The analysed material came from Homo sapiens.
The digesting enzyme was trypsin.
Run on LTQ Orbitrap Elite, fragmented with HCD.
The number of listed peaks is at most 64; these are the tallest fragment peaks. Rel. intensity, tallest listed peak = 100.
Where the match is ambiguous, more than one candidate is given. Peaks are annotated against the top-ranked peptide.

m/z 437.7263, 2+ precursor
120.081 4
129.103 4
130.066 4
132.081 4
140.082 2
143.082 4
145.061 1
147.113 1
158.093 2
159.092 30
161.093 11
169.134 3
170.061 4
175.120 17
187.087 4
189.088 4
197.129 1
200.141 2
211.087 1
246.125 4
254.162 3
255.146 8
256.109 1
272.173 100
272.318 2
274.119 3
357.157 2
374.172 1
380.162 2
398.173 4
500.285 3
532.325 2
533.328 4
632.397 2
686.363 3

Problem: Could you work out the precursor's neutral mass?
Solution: By the relation M = (m/z − 1.00728) × 2, M is 873.438 Da.

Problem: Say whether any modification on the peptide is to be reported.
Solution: Modifications to report: none.

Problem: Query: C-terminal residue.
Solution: The residue is arginine (R).

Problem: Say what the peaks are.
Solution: 175.120: y1, 272.173: y2, 500.285: y4, 686.363: y5, 189.088: b2, 158.093: y1-NH3, 254.162: y2-H2O, 255.146: y2-NH3, 357.157: b3-H2O, 161.093: a2, 246.125: internal SW-CO, 256.109: internal SW-H2O, 274.119: internal SW, 159.092: immonium W

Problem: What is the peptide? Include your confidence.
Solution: TSWLDPR
Posterior probability: 95%